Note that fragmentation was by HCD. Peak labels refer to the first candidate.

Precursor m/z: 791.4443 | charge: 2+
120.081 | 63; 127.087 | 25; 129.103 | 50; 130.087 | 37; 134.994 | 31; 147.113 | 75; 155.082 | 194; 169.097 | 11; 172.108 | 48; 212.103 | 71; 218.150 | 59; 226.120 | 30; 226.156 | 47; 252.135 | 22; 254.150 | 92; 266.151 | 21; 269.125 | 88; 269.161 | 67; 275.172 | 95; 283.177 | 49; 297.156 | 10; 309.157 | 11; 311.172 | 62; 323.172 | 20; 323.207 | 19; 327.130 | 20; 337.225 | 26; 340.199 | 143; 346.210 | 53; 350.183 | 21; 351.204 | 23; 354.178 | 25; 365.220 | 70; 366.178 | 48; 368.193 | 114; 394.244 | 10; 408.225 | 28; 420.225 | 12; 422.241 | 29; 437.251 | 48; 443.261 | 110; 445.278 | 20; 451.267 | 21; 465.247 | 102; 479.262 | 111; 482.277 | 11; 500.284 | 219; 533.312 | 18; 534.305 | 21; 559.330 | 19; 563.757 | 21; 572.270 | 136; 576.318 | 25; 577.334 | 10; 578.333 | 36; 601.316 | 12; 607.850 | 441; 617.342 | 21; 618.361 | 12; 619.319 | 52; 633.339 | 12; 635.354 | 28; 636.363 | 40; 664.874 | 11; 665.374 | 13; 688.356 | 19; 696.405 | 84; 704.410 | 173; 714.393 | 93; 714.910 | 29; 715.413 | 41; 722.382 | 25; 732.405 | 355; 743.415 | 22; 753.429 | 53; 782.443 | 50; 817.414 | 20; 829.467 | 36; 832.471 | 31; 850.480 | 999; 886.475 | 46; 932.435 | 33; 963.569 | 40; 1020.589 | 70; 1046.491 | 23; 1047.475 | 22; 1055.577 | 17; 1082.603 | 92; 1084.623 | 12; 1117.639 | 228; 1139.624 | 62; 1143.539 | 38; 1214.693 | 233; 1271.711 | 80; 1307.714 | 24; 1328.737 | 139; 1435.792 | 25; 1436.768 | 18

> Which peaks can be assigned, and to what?
* 127.087 = a2+
* 129.103 = y1-H2O+
* 130.087 = y1-NH3+
* 147.113 = y1+
* 155.082 = b2+
* 169.097 = internal PA
* 212.103 = internal GGP
* 218.150 = y2+
* 226.120 = internal GPA
* 226.156 = a3+
* 252.135 = internal GPP
* 254.150 = b3+
* 275.172 = y3+
* 283.177 = a4+
* 297.156 = internal PAGA
* 309.157 = internal GGPP
* 311.172 = b4+
* 340.199 = a5+
* 346.210 = y4+
* 350.183 = b5-H2O+
* 351.204 = internal PGPV
* 365.220 = internal PPGL
* 368.193 = b5+
* 408.225 = internal PGPVG
* 422.241 = internal PGLPG
* 437.251 = a6+
* 443.261 = y5+
* 465.247 = b6+
* 479.262 = internal PVGPAG
* 500.284 = y6+
* 601.316 = b8-H2O+
* 607.850 = y14++
* 619.319 = b8+
* 636.363 = y15++
* 664.874 = y16++
* 665.374 = y16++ M+1
* 696.405 = y8+
* 704.410 = a9+
* 732.405 = b9+
* 753.429 = y9+
* 782.443 = parent-H2O++
* 850.480 = y10+
* 886.475 = b11+
* 963.569 = y11+
* 1020.589 = y12+
* 1082.603 = b13+
* 1117.639 = y13+
* 1139.624 = b14+
* 1214.693 = y14+
* 1271.711 = y15+
* 1307.714 = b16+
* 1328.737 = y16+

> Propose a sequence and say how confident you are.
* PGVGGPPGLPGPVGPAGAK, probability 0.99

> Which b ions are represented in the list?
b2, b3, b4, b5, b6, b8, b9, b11, b13, b14 and b16.

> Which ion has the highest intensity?
m/z 850.480 = y10+; the last 10 residues (PGPVGPAGAK), charge 1+.